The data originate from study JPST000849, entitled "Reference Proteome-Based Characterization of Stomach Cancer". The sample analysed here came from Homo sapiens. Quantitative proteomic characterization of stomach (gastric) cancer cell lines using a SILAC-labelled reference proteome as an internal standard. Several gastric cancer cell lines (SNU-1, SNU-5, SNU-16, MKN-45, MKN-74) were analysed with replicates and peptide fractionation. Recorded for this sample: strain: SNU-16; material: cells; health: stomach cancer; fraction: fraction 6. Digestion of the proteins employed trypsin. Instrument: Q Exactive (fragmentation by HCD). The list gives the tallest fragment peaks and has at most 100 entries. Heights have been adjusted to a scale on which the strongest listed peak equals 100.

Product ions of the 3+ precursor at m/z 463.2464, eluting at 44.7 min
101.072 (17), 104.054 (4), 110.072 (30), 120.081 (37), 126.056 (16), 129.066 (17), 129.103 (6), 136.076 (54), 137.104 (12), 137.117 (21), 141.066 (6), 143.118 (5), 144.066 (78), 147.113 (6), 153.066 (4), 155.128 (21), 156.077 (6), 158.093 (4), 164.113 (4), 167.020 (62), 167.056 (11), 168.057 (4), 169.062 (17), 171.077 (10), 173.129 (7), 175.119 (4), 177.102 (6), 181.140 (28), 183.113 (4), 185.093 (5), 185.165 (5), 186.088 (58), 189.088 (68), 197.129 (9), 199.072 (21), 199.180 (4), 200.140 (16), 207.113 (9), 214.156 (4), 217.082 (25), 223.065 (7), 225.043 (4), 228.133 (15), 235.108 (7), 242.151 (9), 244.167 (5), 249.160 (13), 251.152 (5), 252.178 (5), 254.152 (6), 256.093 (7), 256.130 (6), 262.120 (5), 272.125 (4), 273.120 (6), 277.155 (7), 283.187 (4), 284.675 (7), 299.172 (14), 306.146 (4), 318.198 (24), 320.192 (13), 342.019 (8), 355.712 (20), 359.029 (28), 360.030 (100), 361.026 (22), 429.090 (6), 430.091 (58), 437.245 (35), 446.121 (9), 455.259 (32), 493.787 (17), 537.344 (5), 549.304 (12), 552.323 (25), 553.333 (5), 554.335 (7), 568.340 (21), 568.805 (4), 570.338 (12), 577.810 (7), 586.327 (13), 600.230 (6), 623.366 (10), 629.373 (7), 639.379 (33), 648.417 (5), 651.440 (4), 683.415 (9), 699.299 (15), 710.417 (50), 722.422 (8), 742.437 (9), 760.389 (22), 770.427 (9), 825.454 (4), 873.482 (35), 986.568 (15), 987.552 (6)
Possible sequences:
#1 DTGQLYAALHHR[Label:13C(6)] (confidence 99%)
Mods: a heavy SILAC label on R12; Calculated mass: 1386.7100 Da; Precursor mass error: +5.3 ppm; Organism: Homo sapiens; Neutral mass: 1386.717 Da; Residues the ladder does not order: D1-T2, G3-Q4
Ion assignments:
* 101.072 = immonium Q
* 110.072 = immonium H
* 136.076 = immonium Y
* 164.113 = y1-NH3
* 181.140 = y1
* 189.088 = a2
* 199.072 = b2-H2O
* 217.082 = b2
* 228.133 = y3++
* 256.093 = b3-H2O
* 284.675 = y4++
* 299.172 = internal GQL
* 306.146 = internal YAA
* 318.198 = y2
* 320.192 = y5++
* 355.712 = y6++
* 437.245 = y7++
* 455.259 = y3
* 493.787 = y8++
* 549.304 = y9-NH3++
* 568.340 = y4
* 577.810 = y10-NH3++
* 586.327 = y10++
* 639.379 = y5
* 710.417 = y6
* 873.482 = y7
* 986.568 = y8